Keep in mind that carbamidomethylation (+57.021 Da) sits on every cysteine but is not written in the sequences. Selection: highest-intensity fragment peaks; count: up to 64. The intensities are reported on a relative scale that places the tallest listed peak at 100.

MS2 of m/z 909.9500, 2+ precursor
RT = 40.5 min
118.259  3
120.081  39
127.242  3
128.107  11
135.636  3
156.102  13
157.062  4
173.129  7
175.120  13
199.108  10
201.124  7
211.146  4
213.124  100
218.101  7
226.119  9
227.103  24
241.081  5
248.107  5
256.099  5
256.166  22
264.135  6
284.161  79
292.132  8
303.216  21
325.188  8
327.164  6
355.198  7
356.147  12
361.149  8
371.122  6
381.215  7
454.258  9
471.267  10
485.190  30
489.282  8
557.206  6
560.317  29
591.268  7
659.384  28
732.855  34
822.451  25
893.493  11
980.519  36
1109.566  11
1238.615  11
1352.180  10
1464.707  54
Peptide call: [Acetyl]-LGAAPEEESAYVAGEKR
Assignment confidence: confident
PTMs: acetylation on the N-terminus; Chemical formula: C78H123N21O29; Calculated mass: 1817.8796 Da; Share of listed intensity explained: 77%; Source protein: NSFL1 cofactor p47 (NSFL1C, Q9UNZ2); Organism: Homo sapiens; Order taken from the database: P5-E6, G14-E15
Fragment ions: {"a1": 128.107, "b1": 156.102, "y1": 175.120, "internal PE-CO": 199.108, "b2": 213.124, "internal PE": 227.103, "a3": 256.166, "b3": 284.161, "y2": 303.216, "b4": 355.198, "internal PEE": 356.147, "y4-H2O": 471.267, "internal PEEE": 485.190, "y4": 489.282, "y5": 560.317, "y6": 659.384, "y13++": 732.855, "y7": 822.451, "y8": 893.493, "y9": 980.519, "y10": 1109.566, "y11": 1238.615, "y13": 1464.707}

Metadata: The biological source of the sample is Homo sapiens. Proteins were proteolysed with trypsin. Fragmentation used: HCD.